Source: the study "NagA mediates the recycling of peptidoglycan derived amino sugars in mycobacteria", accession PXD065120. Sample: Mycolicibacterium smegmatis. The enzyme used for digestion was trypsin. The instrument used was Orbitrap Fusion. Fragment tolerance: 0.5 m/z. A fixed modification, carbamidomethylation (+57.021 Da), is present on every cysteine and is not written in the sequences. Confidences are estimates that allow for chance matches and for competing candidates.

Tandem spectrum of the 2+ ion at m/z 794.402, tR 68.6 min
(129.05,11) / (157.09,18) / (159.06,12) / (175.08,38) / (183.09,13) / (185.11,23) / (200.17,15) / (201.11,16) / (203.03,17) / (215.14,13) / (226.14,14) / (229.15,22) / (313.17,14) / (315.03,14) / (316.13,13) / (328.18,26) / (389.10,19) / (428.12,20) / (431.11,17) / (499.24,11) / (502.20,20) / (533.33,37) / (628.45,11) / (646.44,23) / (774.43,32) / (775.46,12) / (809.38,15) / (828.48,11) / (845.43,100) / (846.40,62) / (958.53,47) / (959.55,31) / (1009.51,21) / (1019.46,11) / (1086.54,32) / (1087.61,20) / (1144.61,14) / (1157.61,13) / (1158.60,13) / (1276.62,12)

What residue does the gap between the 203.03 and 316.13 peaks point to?
Subtraction gives 113.10, which matches the residue mass of leucine or isoleucine (L/I) (113.08).

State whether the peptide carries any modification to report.
No, none to report.

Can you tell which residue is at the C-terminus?
The residue is arginine (R).

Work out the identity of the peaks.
[(533.33, "y_5"), (646.44, "y_6 +I"), (774.43, "y_7 +Q"), (845.43, "y_8 +A"), (958.53, "y_9 +I"), (1086.54, "y_10 +Q"), (1157.61, "y_11 +A"), (203.03, "b_2 +SD"), (316.13, "b_3 +I"), (431.11, "b_4 +D"), (502.20, "b_5 +A"), (157.09, "y_1-H2O"), (428.12, "y_4-H2O"), (828.48, "y_8-NH3"), (185.11, "b_2-H2O"), (175.08, "y_1 or a_2"), (775.46, "y_7 13C"), (846.40, "y_8 13C"), (959.55, "y_9 13C"), (1087.61, "y_10 13C")]

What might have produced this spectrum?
{"SDIDAQIAQISAAER": "99%"}

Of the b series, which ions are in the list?
b2, b3, b4 and b5.

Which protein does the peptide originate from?
Non-ribosomal peptide synthetase (mps1, Q3L892), residues 3107 to 3121; it is shared, with other genes numbering 1.

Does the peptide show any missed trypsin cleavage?
None present.